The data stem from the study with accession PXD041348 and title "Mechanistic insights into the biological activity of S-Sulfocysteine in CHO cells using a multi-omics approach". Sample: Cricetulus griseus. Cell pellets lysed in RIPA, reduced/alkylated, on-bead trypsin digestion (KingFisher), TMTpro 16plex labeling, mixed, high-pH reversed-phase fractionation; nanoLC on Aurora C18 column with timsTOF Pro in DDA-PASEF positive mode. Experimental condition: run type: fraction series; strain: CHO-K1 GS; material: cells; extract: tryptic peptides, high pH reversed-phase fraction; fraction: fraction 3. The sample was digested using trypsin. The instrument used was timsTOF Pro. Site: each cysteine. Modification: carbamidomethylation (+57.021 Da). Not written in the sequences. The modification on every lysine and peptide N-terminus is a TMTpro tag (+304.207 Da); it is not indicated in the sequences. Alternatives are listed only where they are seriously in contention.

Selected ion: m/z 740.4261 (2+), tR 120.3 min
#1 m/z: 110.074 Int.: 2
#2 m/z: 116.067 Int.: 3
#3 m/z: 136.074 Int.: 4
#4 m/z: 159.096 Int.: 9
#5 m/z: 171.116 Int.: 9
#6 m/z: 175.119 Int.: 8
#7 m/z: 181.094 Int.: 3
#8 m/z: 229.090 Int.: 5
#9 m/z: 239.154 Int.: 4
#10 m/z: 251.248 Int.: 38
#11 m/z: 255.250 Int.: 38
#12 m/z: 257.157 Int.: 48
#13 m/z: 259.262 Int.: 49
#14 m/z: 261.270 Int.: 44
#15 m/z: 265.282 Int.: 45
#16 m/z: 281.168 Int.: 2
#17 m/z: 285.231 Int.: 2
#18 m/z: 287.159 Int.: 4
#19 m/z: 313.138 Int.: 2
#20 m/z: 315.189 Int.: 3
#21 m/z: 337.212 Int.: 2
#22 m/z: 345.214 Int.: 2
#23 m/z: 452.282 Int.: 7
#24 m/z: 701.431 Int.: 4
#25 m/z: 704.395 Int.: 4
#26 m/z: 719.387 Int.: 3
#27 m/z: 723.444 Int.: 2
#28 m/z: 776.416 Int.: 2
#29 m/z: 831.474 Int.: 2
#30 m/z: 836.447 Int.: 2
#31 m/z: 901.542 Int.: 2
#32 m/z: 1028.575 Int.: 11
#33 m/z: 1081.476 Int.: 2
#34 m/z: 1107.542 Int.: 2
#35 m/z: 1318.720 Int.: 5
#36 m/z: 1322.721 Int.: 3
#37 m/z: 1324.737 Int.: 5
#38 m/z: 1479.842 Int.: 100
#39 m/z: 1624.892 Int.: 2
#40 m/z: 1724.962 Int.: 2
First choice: FPTEGLASVVR [highly likely, 90%]
Elemental formula: C61[13C]7H111N15[15N]2O19
Calculated monoisotopic mass: 1478.8418 Da
Precursor error: -2.8 ppm
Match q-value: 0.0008
Residues whose order the peaks leave open: P2-E4, L6-V10
Assigned peaks: 175.119 (y1+), 701.431 (y7+), 1028.575 (y10+), 452.282 (b1+), 836.447 (b5+), 1479.842 (p+)